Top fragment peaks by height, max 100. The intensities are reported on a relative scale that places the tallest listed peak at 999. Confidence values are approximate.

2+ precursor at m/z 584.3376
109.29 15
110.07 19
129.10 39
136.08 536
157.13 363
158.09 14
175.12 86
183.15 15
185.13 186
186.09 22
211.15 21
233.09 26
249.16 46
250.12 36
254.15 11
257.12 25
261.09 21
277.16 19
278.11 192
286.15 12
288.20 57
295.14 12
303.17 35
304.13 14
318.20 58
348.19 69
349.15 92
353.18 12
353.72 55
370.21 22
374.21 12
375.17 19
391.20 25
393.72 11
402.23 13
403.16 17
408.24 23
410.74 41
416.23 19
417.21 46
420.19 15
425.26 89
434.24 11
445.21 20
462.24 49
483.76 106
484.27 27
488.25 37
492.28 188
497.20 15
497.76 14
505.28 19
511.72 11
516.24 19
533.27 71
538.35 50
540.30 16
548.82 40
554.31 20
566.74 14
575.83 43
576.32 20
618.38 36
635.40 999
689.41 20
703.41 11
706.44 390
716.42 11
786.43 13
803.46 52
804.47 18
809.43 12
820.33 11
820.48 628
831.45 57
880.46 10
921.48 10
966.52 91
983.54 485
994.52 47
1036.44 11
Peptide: ALYNAPLHLR [very strong, 99%]
Formula: C54H86N16O13 | Mass error: +4.0 ppm | Intensity explained: 87% | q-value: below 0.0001 | Organism: Methanococcus maripaludis
Ions assigned:
m/z 175.12: y1+
m/z 288.20: y2+
m/z 425.26: y3+
m/z 538.35: y4+
m/z 635.40: y5+
m/z 318.20: y5++
m/z 706.44: y6+
m/z 353.72: y6++
m/z 820.48: y7+
m/z 410.74: y7++
m/z 983.54: y8+
m/z 492.28: y8++
m/z 548.82: y9++
m/z 185.13: b2+
m/z 348.19: b3+
m/z 462.24: b4+
m/z 533.27: b5+
m/z 880.46: b8+
m/z 158.09: y1-NH3+
m/z 408.24: y3-NH3+
m/z 618.38: y5-NH3+
m/z 689.41: y6-NH3+
m/z 803.46: y7-NH3+
m/z 402.23: y7-NH3++
m/z 966.52: y8-NH3+
m/z 483.76: y8-NH3++
m/z 540.30: y9-NH3++
m/z 445.21: b4-NH3+
m/z 516.24: b5-NH3+
m/z 157.13: a2+
m/z 434.24: a4+
m/z 505.28: a5+
m/z 183.15: internal PL-CO
m/z 186.09: internal NA
m/z 211.15: internal PL
m/z 249.16: internal LY-CO
m/z 250.12: internal YN-CO
m/z 277.16: internal LY
m/z 278.11: internal YN
m/z 349.15: internal YNA
m/z 391.20: internal LYN
m/z 110.07: imm. H
m/z 136.08: imm. Y

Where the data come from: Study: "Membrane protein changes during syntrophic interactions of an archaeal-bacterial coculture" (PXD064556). The study's record names Nitratidesulfovibrio vulgaris str. Hildenborough and Methanococcus maripaludis S2. Digestion was done with trypsin. Recorded with HCD fragmentation (instrument: Orbitrap Exploris 480).